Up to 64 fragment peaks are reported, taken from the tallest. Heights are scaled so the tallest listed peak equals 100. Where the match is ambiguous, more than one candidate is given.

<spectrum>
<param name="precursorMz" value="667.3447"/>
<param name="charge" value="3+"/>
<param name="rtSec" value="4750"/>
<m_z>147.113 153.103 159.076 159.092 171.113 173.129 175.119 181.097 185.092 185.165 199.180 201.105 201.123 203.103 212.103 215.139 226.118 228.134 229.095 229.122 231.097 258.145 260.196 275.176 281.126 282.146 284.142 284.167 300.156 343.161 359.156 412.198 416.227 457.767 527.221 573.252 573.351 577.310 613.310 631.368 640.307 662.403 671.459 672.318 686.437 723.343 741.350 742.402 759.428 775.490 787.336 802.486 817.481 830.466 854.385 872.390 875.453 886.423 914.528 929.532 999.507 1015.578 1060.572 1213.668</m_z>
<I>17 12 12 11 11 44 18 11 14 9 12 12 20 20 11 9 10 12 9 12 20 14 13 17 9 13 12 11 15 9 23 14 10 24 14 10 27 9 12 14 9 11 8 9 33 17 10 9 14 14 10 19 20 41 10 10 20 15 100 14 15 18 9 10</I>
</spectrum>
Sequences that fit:
#1 TEQVDVDPTTPMLWVLR, very high
PTMs: none | Error: +1.9 ppm | Matched intensity: 38% | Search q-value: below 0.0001 | Neutral mass: 1999.012 Da
Peak assignments: 175.119 = y1, 573.351 = y4, 686.437 = y5, 817.481 = y6, 914.528 = y7, 457.767 = y7^2, 1015.578 = y8, 1213.668 = y10, 231.097 = b2, 359.156 = b3, 573.252 = b5, 672.318 = b6, 787.336 = b7, 203.103 = a2, 282.146 = int PTT-18, 300.156 = int PTT, 343.161 = int QVD, 159.092 = immonium W

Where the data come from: The sample is from Maribacter sp. MAR_2009_72. Experimental condition: strain: MAR_2009_72 (DSM 29384); material: cells; medium: HaHa_100V with 0.3 g/L casamino acids; treatment: galactose; dose: 2 g/L; time: harvest at OD600 0.25. Proteins were proteolysed with trypsin. Instrument used: Q Exactive HF. Fragmentation used: HCD.